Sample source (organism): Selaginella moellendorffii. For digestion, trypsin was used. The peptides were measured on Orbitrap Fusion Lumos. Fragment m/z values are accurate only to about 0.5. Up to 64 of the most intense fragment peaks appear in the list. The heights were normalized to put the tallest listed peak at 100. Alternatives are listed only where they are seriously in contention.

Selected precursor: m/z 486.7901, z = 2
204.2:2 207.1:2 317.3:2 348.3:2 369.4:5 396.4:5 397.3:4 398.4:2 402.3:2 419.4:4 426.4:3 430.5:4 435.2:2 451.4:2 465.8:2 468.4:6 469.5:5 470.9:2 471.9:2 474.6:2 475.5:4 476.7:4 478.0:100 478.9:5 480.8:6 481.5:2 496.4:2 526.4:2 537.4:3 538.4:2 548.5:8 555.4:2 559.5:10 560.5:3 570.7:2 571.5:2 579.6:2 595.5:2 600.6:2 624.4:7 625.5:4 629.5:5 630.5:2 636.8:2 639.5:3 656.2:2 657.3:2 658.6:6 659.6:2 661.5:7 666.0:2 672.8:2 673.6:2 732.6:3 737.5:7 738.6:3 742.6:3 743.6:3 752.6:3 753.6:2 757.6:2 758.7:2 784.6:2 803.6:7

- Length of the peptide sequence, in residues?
  It contains 9 residues.

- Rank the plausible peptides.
  QSVVELIGK
ID confidence: very high

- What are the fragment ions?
  * 396.4 = b4-18
* 430.5 = y4
* 478.0 = precursor-18(2+)
* 559.5 = y5
* 560.5 = y5 M+1
* 639.5 = b6-17
* 658.6 = y6
* 659.6 = y6 M+1
* 752.6 = b7-17
* 753.6 = b7-17 M+1
* 757.6 = y7

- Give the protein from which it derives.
  Phosphotransferase (SELMODRAFT_441916, D8RNR5), residues 471 to 479; number of other genes with the same peptide: 1.

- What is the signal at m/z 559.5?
  The peak at m/z 559.5 is the ion y5, which here means the last 5 residues (ELIGK), charge 1+.

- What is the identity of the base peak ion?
  That's precursor-18(2+) at m/z 478.0, in other words the whole peptide after loss of water.

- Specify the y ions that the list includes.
  y4, y5, y6 and y7.